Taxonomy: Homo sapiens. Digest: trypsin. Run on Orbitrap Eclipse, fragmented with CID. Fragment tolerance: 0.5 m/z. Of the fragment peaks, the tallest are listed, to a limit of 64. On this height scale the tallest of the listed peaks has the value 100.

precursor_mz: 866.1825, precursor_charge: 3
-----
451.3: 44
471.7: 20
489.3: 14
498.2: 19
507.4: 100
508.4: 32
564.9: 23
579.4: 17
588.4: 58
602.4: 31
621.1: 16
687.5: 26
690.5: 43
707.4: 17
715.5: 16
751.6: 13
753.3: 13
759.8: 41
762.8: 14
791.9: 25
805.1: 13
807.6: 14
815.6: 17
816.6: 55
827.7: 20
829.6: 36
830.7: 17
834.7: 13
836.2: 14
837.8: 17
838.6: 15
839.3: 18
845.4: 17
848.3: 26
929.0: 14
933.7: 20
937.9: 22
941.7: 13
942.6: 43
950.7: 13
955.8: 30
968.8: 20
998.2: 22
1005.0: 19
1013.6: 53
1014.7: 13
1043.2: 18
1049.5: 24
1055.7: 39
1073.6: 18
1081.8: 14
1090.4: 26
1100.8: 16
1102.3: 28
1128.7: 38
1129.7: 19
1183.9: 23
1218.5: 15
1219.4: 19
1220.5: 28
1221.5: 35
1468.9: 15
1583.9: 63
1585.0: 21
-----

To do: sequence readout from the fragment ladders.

Precursor record: m/z 866.1825 | charge 3+ | neutral mass 2595.526 Da.

y ladder, starting at 19.018 for water plus a proton, read from the C-terminus:
y1 451.3: +432.3 = K(+304.21)
y2 588.4: +137.1 = H
y3 687.5: +99.1 = V
y4 815.6: +128.1 = Q
y6 1013.6: +198.0 = tentatively P + T, or V + V, order unknown
y7 1128.7: +115.1 = D
Last y -> MH+ (whole peptide): 1467.8 = a gap of unknown composition

b series from the N-terminal end, starting value H+ (1.007):
b2 489.3: +488.3 = tentatively A + L/I, or P + S, after taking off the terminal +304.21, order unknown
b3 602.4: +113.1 = L/I
b4 715.5: +113.1 = L/I
b5 829.6: +114.1 = N
b6 942.6: +113.0 = L/I
b7 1055.7: +113.1 = L/I
b8 1183.9: +128.2 = Q
b ion 1468.9: +285.0 = tentatively E + R, or V + W, order unknown
b ion 1583.9: +115.0 = D

Putting the steps together: [488.3 Da]LLNLLQ[285.0 Da]D[198.0 Da]QVHK[TMTpro]. This is not a full sequence. Each L may be isoleucine.

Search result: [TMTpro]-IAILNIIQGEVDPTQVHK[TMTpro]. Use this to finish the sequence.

[TMTpro]-IA weighs 488.328, for the gap of 488.3.
GEV weighs 285.132, for the gap of 285.0.
PT weighs 198.100, for the gap of 198.0.
The whole peptide comes to 2595.525 Da, against 2595.526 measured.

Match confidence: 0.99
Interpreted peaks:
451.3  y1
489.3  b2
507.4  y6(2+)
564.9  y7(2+)
588.4  y2
602.4  b3
621.1  b9(2+)
687.5  y3
707.4  y10(2+)
715.5  b4
815.6  y4
829.6  b5
830.7  b5 13C
941.7  y14(2+)
942.6  b6
955.8  b15(2+)
998.2  y15(2+)
1005.0  b16(2+)
1013.6  y6
1014.7  y6 13C
1055.7  b7
1073.6  b17(2+)
1090.4  y17(2+)
1128.7  y7
1129.7  y7 13C
1183.9  b8
1468.9  b11
1583.9  b12
1585.0  b12 13C